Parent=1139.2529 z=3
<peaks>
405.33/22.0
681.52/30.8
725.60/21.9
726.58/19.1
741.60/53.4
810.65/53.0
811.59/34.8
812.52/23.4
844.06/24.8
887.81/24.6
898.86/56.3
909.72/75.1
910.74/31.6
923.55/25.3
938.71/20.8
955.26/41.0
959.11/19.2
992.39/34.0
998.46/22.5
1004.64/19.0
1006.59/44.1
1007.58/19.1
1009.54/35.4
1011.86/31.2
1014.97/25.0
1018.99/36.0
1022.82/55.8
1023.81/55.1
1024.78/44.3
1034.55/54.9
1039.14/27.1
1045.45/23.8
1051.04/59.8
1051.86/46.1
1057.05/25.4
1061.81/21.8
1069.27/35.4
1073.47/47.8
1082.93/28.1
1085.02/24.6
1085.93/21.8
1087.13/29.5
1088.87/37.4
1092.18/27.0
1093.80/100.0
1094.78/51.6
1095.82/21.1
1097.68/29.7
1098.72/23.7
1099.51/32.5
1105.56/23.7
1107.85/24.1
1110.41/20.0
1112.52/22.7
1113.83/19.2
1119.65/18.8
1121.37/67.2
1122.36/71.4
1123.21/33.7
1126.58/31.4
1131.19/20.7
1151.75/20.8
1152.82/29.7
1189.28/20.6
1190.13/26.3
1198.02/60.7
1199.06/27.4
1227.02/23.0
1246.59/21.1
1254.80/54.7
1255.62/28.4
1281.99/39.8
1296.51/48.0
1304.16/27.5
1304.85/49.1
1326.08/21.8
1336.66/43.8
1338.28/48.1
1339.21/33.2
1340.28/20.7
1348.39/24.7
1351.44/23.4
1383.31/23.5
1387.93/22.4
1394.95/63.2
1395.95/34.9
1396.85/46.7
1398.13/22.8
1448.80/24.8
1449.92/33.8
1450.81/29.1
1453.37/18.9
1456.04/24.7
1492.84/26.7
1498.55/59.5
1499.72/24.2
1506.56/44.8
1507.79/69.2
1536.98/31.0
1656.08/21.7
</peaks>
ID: INPLGM[+15.9949]VPALETEEDGLLIDSVAIVEYLEEK
Reliability: 0.90
Modified residues: oxidation on M6 | Formula: C152H247N33O53S | Mass error: +0.0 ppm | Explained intensity: 30% | Bonds covered: 13 of 30 | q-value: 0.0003 | Measured neutral mass: 3414.737 Da | Stretches of unproven order: I1-M6, P8-E11, E13-L17, S21-V22, A23-V25, E29-K31
Annotated peaks:
y3 405.33
y5 681.52
b7 741.60
y6 810.65
y6 isotope 811.59
b17++ 898.86
y7 or b9 909.72
b18++ 955.26
b19++ 1011.86
b10 or y8 1022.82
b20++ 1069.27
y19++ 1082.93
y9 1093.80
y9 isotope 1094.78
b11 1151.75
b23++ or y21++ 1198.02
b25++ 1304.16
y24++ 1338.28
y25++ 1387.93
y12 1394.95
y12 isotope 1395.95
b27++ 1449.92
b28++ 1506.56

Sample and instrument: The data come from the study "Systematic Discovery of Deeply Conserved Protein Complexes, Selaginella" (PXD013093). The sample material stems from Selaginella moellendorffii. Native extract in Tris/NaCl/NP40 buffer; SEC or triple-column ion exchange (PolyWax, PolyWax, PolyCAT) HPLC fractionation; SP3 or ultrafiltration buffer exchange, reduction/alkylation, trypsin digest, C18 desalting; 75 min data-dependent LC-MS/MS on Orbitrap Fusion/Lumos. The digest was prepared with trypsin. MS instrument: Orbitrap Fusion Lumos. Fragment tolerance: 0.5 m/z.